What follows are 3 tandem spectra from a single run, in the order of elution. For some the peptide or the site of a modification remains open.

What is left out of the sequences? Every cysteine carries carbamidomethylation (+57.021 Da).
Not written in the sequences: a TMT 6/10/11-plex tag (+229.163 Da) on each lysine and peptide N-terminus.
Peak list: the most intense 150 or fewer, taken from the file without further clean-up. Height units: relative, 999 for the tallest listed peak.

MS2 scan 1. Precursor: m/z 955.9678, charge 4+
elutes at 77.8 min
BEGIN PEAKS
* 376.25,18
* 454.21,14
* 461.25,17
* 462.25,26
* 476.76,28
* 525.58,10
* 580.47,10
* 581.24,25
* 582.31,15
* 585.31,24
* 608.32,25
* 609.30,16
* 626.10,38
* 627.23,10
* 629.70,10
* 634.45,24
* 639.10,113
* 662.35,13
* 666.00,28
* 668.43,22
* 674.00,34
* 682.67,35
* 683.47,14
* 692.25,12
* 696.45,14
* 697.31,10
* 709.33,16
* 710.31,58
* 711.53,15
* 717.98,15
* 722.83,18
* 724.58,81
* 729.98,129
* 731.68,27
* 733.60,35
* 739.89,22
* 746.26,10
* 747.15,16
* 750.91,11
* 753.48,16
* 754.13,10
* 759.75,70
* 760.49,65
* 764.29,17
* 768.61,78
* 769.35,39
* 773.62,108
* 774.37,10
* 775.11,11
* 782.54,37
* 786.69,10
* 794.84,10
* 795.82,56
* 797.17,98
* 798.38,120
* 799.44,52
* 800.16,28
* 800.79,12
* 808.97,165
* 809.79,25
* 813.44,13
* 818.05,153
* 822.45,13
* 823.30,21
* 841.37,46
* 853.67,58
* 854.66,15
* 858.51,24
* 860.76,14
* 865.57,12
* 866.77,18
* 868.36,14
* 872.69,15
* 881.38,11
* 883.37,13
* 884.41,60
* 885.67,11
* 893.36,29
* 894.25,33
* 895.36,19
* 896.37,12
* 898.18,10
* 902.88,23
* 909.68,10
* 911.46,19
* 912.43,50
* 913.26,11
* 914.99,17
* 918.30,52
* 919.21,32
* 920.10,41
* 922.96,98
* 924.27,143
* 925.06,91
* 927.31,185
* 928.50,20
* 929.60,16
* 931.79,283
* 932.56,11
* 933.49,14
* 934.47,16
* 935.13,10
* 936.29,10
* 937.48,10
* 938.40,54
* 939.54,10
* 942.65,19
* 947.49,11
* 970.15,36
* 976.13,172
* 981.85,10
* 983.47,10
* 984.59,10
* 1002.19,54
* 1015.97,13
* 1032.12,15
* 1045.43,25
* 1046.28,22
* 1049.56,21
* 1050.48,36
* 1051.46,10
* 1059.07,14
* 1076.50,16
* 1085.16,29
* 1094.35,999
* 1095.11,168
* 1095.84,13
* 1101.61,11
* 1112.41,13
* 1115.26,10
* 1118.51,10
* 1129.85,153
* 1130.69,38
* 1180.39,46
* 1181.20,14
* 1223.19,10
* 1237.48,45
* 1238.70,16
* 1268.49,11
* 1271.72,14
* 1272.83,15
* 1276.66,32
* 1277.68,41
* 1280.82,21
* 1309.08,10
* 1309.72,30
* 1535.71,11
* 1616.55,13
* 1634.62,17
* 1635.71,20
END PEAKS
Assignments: 634.45 (y3); 1276.66 (y7); 639.10 (y7(2+)); 797.17 (y11(2+)); 1002.19 (y15(2+)); 1094.35 (y17(2+)); 729.98 (y17(3+)); 1129.85 (y18(2+)); 1180.39 (y19(2+)); 1280.82 (y21(2+)); 976.13 (y26(3+)); 585.31 (b3); 1050.48 (b8); 818.05 (b15(2+)); 798.38 (b6-H3PO4); 476.76 (b8-H3PO4(2+)); 626.10 (b12-H3PO4(2+)); 733.60 (b14-H3PO4(2+)); 808.97 (b15-H2O(2+)); 931.79 (p-H3PO4(4+)); 799.44 (b6-H3PO4+i); 1051.46 (b8+i)
Proposed peptides: {"SHMSGS(ph)PGPGGSNTAPSTPVIGGSDKPGMEEK": "70%", "SHMS(ph)GSPGPGGSNTAPSTPVIGGSDKPGMEEK": "20%"}
These differ only in where the modification sits.
Neutral mass: 3819.842 Da

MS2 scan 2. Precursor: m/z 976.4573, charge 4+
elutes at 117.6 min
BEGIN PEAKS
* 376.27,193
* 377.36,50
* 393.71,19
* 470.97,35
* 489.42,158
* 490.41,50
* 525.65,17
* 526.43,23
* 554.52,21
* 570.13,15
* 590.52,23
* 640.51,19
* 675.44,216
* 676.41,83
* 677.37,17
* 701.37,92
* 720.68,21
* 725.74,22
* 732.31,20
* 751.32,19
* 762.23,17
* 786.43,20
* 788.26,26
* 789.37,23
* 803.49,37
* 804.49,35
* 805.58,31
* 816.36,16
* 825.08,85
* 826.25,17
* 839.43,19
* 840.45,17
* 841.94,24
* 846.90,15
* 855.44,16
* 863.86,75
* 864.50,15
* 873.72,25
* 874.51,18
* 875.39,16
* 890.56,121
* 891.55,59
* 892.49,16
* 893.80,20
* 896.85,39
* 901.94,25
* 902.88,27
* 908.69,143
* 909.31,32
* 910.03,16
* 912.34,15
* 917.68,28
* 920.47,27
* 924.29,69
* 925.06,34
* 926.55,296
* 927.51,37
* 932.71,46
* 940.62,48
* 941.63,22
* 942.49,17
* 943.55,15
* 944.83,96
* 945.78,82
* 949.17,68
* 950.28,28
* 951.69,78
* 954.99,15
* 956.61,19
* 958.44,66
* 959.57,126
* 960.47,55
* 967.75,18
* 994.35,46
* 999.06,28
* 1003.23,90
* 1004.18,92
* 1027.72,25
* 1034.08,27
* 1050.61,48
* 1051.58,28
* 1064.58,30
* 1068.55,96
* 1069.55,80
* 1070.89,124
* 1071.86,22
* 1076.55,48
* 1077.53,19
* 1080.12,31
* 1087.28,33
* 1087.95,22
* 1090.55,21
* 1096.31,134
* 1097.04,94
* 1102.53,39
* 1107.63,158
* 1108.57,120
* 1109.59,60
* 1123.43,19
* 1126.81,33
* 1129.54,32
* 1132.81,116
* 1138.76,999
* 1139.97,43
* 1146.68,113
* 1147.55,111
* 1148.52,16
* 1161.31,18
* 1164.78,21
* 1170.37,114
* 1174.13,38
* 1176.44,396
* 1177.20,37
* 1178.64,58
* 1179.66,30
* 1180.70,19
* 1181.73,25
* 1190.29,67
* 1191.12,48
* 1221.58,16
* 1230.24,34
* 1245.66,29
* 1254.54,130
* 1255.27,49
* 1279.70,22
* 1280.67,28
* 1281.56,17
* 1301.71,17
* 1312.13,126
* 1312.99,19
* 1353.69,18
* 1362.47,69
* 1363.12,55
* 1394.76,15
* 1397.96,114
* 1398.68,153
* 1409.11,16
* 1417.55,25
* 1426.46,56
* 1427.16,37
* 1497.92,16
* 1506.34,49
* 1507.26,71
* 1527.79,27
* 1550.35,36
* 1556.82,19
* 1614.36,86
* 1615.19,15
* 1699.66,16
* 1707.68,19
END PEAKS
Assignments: 376.27 (y1); 489.42 (y2); 675.44 (y3); 803.49 (y4); 890.56 (y5); 1050.61 (y6); 1107.63 (y7); 1178.64 (y8); 1279.70 (y9); 940.62 (b8); 1068.55 (b9); 1280.67 (b11); 825.08 (b14(2+)); 959.57 (b17(2+)); 1003.23 (b18(2+)); 1096.31 (b19(2+)); 1146.68 (b20(2+)); 1254.54 (b22(2+)); 1397.96 (b25(2+)); 1506.34 (b27(2+)); 1090.55 (y7-NH3); 377.36 (y1+i); 490.41 (y2+i); 676.41 (y3+i); 891.55 (y5+i); 941.63 (b8+i); 1069.55 (b9+i); 1108.57 (y7+i); 1179.66 (y8+i); 1281.56 (b11+i)
Proposed peptides: {"DAGPPGDTQPDCHAPTASWTSQDTAGCSQWLK as its M+2 isotope": "90%", "DAGPPGDTQPDCHAPTASWTSQ(deam)DTAGCSQWLK as its M+1 isotope": "5%"}
Either deamidation, or the instrument picked a heavier isotope.
Theoretical neutral mass: 3899.7885 Da
Backbone bonds with an ion: 18 of 31
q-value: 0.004
Neutral mass: 3901.800 Da (M+2 peak)
Order not shown by the fragments: D1-T8, P10-D11, C12-A14, P15-A17, S21-Q22

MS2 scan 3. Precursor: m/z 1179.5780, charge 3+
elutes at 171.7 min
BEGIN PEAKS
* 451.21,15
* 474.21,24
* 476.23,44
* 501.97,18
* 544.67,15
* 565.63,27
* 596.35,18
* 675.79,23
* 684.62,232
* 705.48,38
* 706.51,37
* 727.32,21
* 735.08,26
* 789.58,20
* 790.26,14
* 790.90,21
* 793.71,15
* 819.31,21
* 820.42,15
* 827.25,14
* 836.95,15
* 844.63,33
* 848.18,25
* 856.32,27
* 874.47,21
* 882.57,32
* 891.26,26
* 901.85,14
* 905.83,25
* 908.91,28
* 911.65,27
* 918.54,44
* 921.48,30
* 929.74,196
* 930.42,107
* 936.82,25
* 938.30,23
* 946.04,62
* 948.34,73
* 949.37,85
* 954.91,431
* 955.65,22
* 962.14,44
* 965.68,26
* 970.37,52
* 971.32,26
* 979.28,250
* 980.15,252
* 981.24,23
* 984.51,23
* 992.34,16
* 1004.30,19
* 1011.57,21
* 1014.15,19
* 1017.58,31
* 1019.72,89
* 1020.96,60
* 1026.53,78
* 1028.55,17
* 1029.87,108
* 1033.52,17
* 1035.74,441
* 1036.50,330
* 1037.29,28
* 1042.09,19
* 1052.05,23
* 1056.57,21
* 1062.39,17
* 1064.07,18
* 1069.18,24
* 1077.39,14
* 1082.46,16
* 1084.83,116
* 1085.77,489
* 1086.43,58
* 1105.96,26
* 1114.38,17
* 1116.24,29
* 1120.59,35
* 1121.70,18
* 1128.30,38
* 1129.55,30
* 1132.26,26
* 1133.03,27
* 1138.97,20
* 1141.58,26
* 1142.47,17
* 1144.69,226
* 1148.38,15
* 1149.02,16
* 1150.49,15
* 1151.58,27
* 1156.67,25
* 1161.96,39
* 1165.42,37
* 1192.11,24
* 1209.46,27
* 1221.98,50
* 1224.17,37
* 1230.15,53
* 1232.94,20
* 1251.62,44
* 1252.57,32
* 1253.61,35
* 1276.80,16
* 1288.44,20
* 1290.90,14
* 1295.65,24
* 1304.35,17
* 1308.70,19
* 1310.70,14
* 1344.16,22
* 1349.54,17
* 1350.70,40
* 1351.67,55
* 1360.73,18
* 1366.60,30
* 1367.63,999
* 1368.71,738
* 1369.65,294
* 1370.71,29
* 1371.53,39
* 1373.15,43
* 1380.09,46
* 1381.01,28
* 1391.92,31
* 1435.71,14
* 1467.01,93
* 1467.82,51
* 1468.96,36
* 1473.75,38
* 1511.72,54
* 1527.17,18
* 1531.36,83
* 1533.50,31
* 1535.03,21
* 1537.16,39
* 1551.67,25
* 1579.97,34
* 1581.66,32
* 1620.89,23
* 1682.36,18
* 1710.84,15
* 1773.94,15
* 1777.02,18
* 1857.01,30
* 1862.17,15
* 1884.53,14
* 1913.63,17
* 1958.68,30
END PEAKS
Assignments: 1367.63 (y10); 684.62 (y10(2+)); 1467.01 (y11); 1344.16 (y22(2+)); 948.34 (b8); 1019.72 (b9); 1120.59 (b10); 1251.62 (b11); 1581.66 (b14); 929.74 (b16(2+)); 1035.74 (b18(2+)); 1084.83 (b19(2+)); 930.42 (b8-H2O); 979.28 (y7 or b17(2+)); 1121.70 (b10+i); 1368.71 (y10+i); 1467.82 (y11+i)
Proposed peptides: {"VSGSSDSVATMNSEEFVLVPQYADDNSTK as its M+1 isotope": "85%"}
Theoretical neutral mass: 3534.7078 Da
Backbone bonds with an ion: 9 of 28
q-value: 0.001
Neutral mass: 3535.712 Da (M+1 peak)
Order not shown by the fragments: V1-S7, N12-E14, E15-F16, V17-L18, P20-K29

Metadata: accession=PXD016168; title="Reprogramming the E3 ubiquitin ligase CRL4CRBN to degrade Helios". The sample originates from Homo sapiens. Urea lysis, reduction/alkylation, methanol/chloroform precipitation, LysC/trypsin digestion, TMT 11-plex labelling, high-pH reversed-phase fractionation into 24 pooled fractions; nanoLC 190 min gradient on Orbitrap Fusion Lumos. Recorded for this sample: run type: fraction series; strain: Jurkat; material: cells; health: T-cell acute lymphoblastic leukemia cell line; time: 4 hours; tmt channels: vehicle (DMSO) x3, ALV1 1 µM, ALV2 1 µM; fraction: 7. The digestion used trypsin. Instrument: Orbitrap Fusion Lumos, CID. MS2 resolution: low (0.5 m/z tolerance).